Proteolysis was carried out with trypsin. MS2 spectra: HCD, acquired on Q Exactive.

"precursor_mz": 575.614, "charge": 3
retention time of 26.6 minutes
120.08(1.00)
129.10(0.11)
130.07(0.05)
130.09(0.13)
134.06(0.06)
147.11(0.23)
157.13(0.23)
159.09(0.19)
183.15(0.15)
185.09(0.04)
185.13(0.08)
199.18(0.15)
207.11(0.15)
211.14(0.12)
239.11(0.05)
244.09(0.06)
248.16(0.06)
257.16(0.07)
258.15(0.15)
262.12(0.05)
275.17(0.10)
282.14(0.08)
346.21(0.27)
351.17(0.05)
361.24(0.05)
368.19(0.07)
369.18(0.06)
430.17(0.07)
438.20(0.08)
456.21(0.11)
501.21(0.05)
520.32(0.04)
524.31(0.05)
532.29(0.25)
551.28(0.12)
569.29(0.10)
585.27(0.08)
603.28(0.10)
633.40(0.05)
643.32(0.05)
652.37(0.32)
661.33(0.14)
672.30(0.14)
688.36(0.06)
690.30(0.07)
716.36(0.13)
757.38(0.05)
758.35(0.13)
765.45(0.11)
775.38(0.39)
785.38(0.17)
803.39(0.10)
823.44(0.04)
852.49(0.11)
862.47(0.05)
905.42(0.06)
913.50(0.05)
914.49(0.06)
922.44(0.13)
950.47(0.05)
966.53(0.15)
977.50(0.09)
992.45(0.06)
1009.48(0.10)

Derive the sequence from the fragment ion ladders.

The precursor ion at m/z 575.614 carries charge 3+, so its neutral mass is 1723.820 Da.

y ladder, starting at 19.018 for water plus a proton, read from the C-terminus:
y1 147.11: +128.09 = K
y2 275.17: +128.06 = Q
y3 346.21: +71.04 = A
y4 532.29: +186.08 = W
y5 661.33: +129.04 = E
y6 775.38: +114.05 = N
y7 922.44: +147.06 = F
y8 1009.48: +87.04 = S
MH+ - last y ion: 715.35 = a gap, not read here

b ladder, starting at 1.007 for a proton, read from the N-terminus:
b2 211.14: +210.13 = tentatively L/I + P, order unknown
b? 569.29: +358.15 = a gap, not read here
b? 716.36: +147.07 = F
b? 803.39: +87.03 = S
b? 950.47: +147.08 = F

Partial sequence: [210.13 Da][358.15 Da]FSFNEWAQK.

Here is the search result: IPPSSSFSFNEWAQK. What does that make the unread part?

The gap of 210.13 is IP, calculated 210.137.
The gap of 358.15 is PSSS, calculated 358.149.
Whole peptide: calculated 1723.821 Da, measured 1723.820.

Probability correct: 99%
What each peak is:
147.11 → y1 +K
275.17 → y2 +Q
346.21 → y3 +A
532.29 → y4 +W
661.33 → y5 +E
775.38 → y6 +N
922.44 → y7 +F
1009.48 → y8 +S
211.14 → b2 +IP
569.29 → b6
716.36 → b7 +F
803.39 → b8 +S
950.47 → b9 +F
129.10 → y1-H2O
130.09 → y1-NH3
257.16 → y2-H2O
258.15 → y2-NH3
643.32 → y5-H2O
758.35 → y6-NH3
905.42 → y7-NH3
992.45 → y8-NH3
551.28 → b6-H2O
785.38 → b8-H2O
183.15 → a2
185.09 → internal PS
244.09 → internal NE
262.12 → internal FN
282.14 → internal PPS
369.18 → internal PPSS
430.17 → internal NEW
456.21 → internal PPSSS
501.21 → internal NEWA
603.28 → internal PPSSSF
120.08 → imm F
159.09 → imm W
Probable co-eluting peptide: ALNSIGAYLTK [z=2] - b2 185.13, y2 248.16, y3 361.24, y4 524.31, y6 652.37, y7 765.45, y8 852.49, y9 966.53